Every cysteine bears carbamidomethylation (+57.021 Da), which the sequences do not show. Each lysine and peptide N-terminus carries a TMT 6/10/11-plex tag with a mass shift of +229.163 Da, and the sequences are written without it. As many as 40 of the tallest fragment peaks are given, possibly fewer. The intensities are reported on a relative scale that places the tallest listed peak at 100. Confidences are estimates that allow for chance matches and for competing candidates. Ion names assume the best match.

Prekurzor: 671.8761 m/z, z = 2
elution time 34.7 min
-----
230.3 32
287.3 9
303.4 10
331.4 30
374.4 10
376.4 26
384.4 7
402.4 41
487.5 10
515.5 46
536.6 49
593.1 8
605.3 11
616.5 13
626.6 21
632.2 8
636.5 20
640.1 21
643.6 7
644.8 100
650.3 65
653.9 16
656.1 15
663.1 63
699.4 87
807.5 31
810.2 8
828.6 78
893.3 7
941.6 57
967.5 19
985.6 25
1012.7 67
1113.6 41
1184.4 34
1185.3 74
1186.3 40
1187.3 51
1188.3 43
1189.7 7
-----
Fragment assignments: y1 +K = 376.4 | y2 +C = 536.6 | y3 +Y = 699.4 | y4 +E = 828.6 | y5 +L = 941.6 | y6 +A = 1012.7 | b1 +T = 331.4 | b2 +A = 402.4 | b3 +L = 515.5 | b5 +EY = 807.5 | b6 +C = 967.5 | b2-H2O = 384.4 | b4-H2O = 626.6 | a1 = 303.4 | a2 = 374.4 | a3 = 487.5 | a4 = 616.5 | parent-H2O 2+ = 663.1
Rank 1: TALEYCK
Confidence: 99%
Molecular formula: C54[13C]8H101N11[15N]2O17S
Calculated monoisotopic mass: 1341.7368 Da
Precursor mass error: +0.6 ppm
Intensity explained: 51%
Bonds covered: 6 of 6
Protein match: Ribosome quality control complex subunit TCF25 (TCF25, Q9BQ70)
Residues: 362-368
Taxon: Homo sapiens
Residues whose order the peaks leave open: none

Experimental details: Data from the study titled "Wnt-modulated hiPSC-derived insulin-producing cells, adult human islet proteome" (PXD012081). organism=Homo sapiens. Protease for the digest: trypsin. Precursors were fragmented using CID; instrument: Orbitrap Fusion. Expect fragment mass errors of up to 0.5 m/z.